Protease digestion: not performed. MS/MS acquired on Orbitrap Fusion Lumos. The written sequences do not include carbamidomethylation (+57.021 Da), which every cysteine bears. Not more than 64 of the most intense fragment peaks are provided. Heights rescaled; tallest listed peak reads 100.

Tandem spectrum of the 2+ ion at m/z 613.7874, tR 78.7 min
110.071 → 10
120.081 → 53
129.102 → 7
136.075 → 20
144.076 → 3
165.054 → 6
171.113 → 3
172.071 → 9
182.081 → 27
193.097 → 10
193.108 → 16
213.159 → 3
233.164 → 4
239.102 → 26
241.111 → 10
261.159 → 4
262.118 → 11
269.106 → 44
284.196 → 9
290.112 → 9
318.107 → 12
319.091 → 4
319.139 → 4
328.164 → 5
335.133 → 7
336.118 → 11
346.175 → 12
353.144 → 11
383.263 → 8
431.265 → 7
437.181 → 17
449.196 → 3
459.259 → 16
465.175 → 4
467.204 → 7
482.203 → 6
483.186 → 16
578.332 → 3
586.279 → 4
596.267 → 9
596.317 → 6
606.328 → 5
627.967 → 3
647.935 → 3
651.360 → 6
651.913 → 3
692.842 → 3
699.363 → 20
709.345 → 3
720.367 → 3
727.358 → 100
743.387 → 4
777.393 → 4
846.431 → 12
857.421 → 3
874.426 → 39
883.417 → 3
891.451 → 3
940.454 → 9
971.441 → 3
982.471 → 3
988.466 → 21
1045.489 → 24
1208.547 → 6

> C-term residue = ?
The residue is tyrosine (Y).

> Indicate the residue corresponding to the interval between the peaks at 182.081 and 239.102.
The separation is 57.021, consistent with glycine (G) at residue mass 57.021.

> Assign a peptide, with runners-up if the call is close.
1. HMPTFLFNGY | very strong, 99%

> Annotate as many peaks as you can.
727.358 b6 | 120.081 immonium F | 269.106 b2 | 874.426 b7 | 182.081 y1 | 239.102 y2 | 1045.489 b9 | 988.466 b8 | 136.075 immonium Y | 699.363 a6 | 483.186 y4-NH3 | 459.259 internal PTFL | 346.175 internal PTF | 846.431 a7 | 262.118 internal FN | 336.118 y3-NH3 | 353.144 y3 | 110.071 immonium H | 241.111 a2 | 596.267 b5-H2O | 940.454 y8-H2O | 172.071 internal NG | 467.204 b4 | 335.133 y3-H2O | 482.203 y4-H2O | 328.164 internal PTF-H2O | 606.328 internal PTFLF | 261.159 internal FL | 233.164 internal FL-CO | 319.139 internal FNG | 449.196 b4-H2O | 720.367 internal PTFLFN | 971.441 b8-NH3 | 144.076 internal NG-CO | 709.345 b6-H2O

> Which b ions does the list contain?
b2, b4, b6, b7, b8 and b9.

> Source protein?
SAM and SH3 domain-containing protein 1 (SASH1, O94885, Homo sapiens), residues 650 to 659.

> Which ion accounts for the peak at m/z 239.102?
The peak at m/z 239.102 is y2: the last 2 residues (GY), charge 1+.

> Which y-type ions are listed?
y1, y2 and y3.